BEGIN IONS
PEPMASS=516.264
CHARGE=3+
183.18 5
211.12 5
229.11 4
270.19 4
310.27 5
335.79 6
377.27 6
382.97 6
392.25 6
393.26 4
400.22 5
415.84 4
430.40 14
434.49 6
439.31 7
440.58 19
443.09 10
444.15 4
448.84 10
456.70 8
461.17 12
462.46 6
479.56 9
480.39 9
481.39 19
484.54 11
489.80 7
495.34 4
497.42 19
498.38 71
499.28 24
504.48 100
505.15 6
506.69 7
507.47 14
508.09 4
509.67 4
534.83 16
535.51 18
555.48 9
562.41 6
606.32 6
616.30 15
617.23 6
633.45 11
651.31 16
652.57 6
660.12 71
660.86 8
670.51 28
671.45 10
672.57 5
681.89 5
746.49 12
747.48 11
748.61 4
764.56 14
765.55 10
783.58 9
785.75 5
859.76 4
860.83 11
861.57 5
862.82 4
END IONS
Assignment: EVSYTALLDAFW[Trp->Kynurenin]K, probability 80% / something unlisted, probability 20%
Precursor neutral mass: 1545.770 Da
Labelled peaks: 382.97 b7^2, 430.40 b8-H2O^2, 448.84 y7^2, 479.56 b4, 484.54 y3 or y8^2, 534.83 y9^2, 555.48 y4, 562.41 b5-H2O, 616.30 y10^2, 633.45 b6-H2O, 660.12 y11^2, 670.51 y5, 671.45 y5 iso1, 746.49 b7-H2O, 764.56 b7, 783.58 y6

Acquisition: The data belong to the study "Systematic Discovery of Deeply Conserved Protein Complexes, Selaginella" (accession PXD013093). Sample from Selaginella moellendorffii. Recorded for this sample: run type: fraction series; material: green tissue; extract: native protein extract, size exclusion chromatography; fraction: SEC fraction 30. Protease: trypsin. Measurements were performed with Orbitrap Fusion Lumos as the instrument. Fragments were measured at unit resolution, so match them within 0.5 m/z.